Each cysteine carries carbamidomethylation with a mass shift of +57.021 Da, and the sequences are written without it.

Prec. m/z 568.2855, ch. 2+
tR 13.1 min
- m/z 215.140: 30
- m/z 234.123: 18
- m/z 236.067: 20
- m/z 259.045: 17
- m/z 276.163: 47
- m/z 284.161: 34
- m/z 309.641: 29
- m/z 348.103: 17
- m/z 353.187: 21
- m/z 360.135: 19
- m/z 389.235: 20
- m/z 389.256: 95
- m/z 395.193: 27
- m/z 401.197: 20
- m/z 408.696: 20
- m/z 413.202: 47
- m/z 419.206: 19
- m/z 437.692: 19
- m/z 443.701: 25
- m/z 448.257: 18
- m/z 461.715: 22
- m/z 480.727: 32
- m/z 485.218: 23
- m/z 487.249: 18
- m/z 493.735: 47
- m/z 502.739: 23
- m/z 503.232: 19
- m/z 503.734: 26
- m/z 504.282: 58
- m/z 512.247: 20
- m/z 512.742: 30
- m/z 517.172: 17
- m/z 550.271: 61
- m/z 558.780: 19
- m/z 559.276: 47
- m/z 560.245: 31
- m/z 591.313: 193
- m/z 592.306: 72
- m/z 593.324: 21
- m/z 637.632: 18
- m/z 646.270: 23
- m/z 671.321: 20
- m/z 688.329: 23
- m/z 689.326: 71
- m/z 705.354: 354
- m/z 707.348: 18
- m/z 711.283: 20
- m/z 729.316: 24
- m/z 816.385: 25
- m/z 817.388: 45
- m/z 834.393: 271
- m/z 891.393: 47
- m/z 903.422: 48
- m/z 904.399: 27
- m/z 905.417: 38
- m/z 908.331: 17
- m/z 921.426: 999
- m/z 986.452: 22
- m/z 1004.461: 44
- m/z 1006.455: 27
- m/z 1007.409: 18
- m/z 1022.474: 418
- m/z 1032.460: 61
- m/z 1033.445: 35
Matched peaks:
y_2: 276.16
y_3: 389.26
y_4: 504.28
y_5: 591.31
y_6: 705.35
y_7: 834.39
y_8: 921.43
y_9: 1022.47
b_2: 215.14
y_4-NH3: 487.25
y_6-NH3: 688.33
y_7-H2O: 816.39
y_7-H2O++: 408.70
y_8-H2O: 903.42
y_8-NH3: 904.40
y_9-H2O: 1004.46
y_9-H2O++: 502.74
y_9-NH3++: 503.23
b_3-H2O: 284.16
b_4-H2O: 413.20
b_7-H2O: 729.32
prec-H2O++: 559.28
Candidate peptides:
  LTSENSDLTR, probability 99%
PTMs: none | Formula: C45H78N14O20 | Error: +4.2 ppm | Intensity explained: 71% | Backbone bonds with an ion: 8 of 9 | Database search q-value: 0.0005 | Precursor neutral mass: 1134.556 Da | Stretches of unproven order: T9-R10

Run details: Taxonomy: Adineta vaga. Sample details: material: whole animal soluble protein extract. Proteins were subjected to digestion with trypsin. Instrument used: timsTOF Pro.